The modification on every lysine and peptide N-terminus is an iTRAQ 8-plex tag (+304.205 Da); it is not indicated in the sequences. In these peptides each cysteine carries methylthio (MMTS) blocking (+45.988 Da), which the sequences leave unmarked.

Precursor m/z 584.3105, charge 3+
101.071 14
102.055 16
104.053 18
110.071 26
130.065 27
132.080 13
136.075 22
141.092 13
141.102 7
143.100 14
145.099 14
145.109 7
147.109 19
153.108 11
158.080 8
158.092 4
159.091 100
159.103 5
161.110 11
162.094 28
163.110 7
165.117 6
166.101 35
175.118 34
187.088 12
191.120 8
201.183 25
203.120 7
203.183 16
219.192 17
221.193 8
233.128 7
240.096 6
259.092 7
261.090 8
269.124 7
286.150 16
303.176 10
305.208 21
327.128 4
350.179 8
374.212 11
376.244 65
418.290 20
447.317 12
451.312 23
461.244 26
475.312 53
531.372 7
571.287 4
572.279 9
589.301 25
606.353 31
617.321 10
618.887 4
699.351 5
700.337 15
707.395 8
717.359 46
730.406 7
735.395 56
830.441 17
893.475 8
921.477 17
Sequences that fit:
- AVMEWIQQSAQR (firm, 99%)
Mods: only the fixed ones | Matched intensity: 58% | Species: Trichinella pseudospiralis | Observed mass: 1749.910 Da | Cleavage: one end was not made by the enzyme | Order taken from the database: none
Ion assignments:
| m/z | ion |
|---|---|
| 101.071 | imm(Q) |
| 102.055 | imm(E) |
| 104.053 | imm(M) |
| 158.092 | y1-NH3 |
| 159.091 | imm(W) |
| 175.118 | y1 |
| 261.090 | internal ME |
| 286.150 | y2-NH3 |
| 303.176 | y2 |
| 305.208 | cleaved tag |
| 350.179 | y6-H2O^2 |
| 374.212 | y3 |
| 376.244 | b1 |
| 447.317 | a2 |
| 461.244 | y4 |
| 475.312 | b2 |
| 571.287 | y5-H2O |
| 572.279 | y5-NH3 |
| 589.301 | y5 |
| 606.353 | b3 |
| 699.351 | y6-H2O |
| 700.337 | y6-NH3 |
| 717.359 | y6 |
| 735.395 | b4 |
| 830.441 | y7 |
| 893.475 | a5 |
| 921.477 | b5 |

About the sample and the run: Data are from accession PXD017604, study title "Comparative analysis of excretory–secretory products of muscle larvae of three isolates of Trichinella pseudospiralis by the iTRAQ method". The sample derives from Trichinella pseudospiralis. ES proteins digested enzymatically, labelled with iTRAQ (113/117 USA, 114/118 AUS, 115/119 RUS), pooled and fractionated; LC-MS/MS on Q Exactive. Proteins were digested with trypsin. Spectra were acquired on Q Exactive.